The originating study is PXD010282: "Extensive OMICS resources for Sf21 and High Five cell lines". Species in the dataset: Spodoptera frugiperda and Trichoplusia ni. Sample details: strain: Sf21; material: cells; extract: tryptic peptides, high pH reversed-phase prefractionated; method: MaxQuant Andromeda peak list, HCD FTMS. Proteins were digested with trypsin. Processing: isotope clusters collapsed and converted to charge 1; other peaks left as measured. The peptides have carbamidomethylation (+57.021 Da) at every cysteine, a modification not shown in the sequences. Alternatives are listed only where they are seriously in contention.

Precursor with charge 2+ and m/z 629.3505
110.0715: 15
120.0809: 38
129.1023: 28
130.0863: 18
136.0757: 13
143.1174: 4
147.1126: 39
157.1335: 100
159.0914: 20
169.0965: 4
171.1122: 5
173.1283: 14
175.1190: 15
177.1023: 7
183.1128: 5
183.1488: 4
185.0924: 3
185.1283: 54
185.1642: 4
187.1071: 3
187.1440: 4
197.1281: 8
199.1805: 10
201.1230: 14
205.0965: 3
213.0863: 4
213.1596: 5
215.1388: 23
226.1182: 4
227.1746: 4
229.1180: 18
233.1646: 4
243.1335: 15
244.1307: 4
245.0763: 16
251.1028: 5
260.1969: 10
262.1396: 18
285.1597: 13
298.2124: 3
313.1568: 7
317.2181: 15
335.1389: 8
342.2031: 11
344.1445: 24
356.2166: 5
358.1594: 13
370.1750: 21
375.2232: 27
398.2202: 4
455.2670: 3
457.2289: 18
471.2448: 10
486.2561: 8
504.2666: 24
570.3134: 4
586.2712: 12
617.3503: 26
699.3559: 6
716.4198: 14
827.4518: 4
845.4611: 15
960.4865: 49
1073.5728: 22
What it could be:
1. ALIDEVLELDK: 99%
PTMs: none | Elemental formula: C56H96N12O20 | Calculated mass: 1256.6864 Da | Precursor mass error: +0.1 ppm | Backbone bonds with an ion: 9 of 10 | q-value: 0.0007 | From protein: non-specific serine/threonine protein kinase (LOC118280651, A0A9R0DJQ8) | Position in protein: 292-302 | Protein's organism: Spodoptera frugiperda | Observed mass: 1256.686 Da | Stretches of unproven order: A1-L2
Annotation:
110.0715: 15 unassigned
120.0809: 38 unassigned
129.1023: 28 y1-H2O
130.0863: 18 y1-NH3
136.0757: 13 unassigned
143.1174: 4 unassigned
147.1126: 39 y1
157.1335: 100 a2
159.0914: 20 unassigned
169.0965: 4 unassigned
171.1122: 5 unassigned
173.1283: 14 unassigned
175.1190: 15 unassigned
177.1023: 7 unassigned
183.1128: 5 unassigned
183.1488: 4 unassigned
185.0924: 3 unassigned
185.1283: 54 b2
185.1642: 4 internal-VL-CO
187.1071: 3 unassigned
187.1440: 4 unassigned
197.1281: 8 unassigned
199.1805: 10 internal-LI-CO
201.1230: 14 internal-ID-CO
205.0965: 3 unassigned
213.0863: 4 unassigned
213.1596: 5 internal-VL
215.1388: 23 internal-LE-CO
226.1182: 4 unassigned
227.1746: 4 internal-LI
229.1180: 18 internal-ID
233.1646: 4 unassigned
243.1335: 15 internal-LE
244.1307: 4 y2-H2O
245.0763: 16 internal-DE
251.1028: 5 unassigned
260.1969: 10 unassigned
262.1396: 18 y2
285.1597: 13 unassigned
298.2124: 3 b3
313.1568: 7 unassigned
317.2181: 15 unassigned
335.1389: 8 unassigned
342.2031: 11 internal-LID
344.1445: 24 internal-DEV
356.2166: 5 internal-LEL
358.1594: 13 internal-IDE
370.1750: 21 unassigned
375.2232: 27 y3
398.2202: 4 unassigned
455.2670: 3 unassigned
457.2289: 18 internal-IDEV
471.2448: 10 internal-LIDE
486.2561: 8 y4-H2O
504.2666: 24 y4
570.3134: 4 unassigned
586.2712: 12 unassigned
617.3503: 26 y5
699.3559: 6 unassigned
716.4198: 14 y6
827.4518: 4 y7-H2O
845.4611: 15 y7
960.4865: 49 y8
1073.5728: 22 y9